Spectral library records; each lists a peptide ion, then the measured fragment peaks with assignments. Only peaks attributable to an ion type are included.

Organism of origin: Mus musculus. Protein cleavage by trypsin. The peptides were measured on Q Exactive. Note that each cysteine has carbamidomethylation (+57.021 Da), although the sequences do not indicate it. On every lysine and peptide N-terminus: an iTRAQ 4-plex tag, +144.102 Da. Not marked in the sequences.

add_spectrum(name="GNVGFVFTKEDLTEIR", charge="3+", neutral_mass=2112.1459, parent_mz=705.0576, mass_to_charge=[120.081,145.109,158.092,175.119,202.131,288.203,316.173,387.247,400.220,415.241,472.262,485.284,503.296,591.339,619.334,631.377,698.385,718.400,746.407,747.916,821.456,849.965,850.464,875.448,899.497,1395.756], rel_int=[100,88,23,96,25,94,54,46,34,41,48,32,24,28,45,54,26,23,22,22,21,25,28,35,26,22], annotation=["immonium F","cleaved tag","y1-NH3","y1","b1","y2","b2","a3","y3-NH3","b3","b4","internal TKE-H2O","internal TKE","a5","b5","y5","y10++","b6","y6","y11++","y12++","y13++","y13++ M+1","y7","y14++","y10"])
ID confidence: almost certain

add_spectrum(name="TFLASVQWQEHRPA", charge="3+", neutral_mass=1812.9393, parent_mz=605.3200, mass_to_charge=[101.071,110.071,120.081,145.108,159.092,187.108,218.162,240.638,246.157,294.167,343.209,393.225,423.210,478.315,480.268,506.310,577.347,591.296,609.310,646.369,664.379,720.340,737.369,745.437,891.506,923.448,1034.481,1051.507], rel_int=[18,23,12,34,74,23,9,6,19,13,21,31,7,27,61,75,75,7,42,100,49,22,54,28,12,63,20,25], annotation=["immonium Q","immonium H","immonium F","cleaved tag","immonium W","y2","a1","y4++","b1","internal HR","y3","b2","internal EHR","a3","y4","b3","b4","y5-H2O","y5","b5-H2O","b5","y6-NH3","y6","b6-H2O","b7","y7","y8-NH3","y8"])
ID confidence: almost certain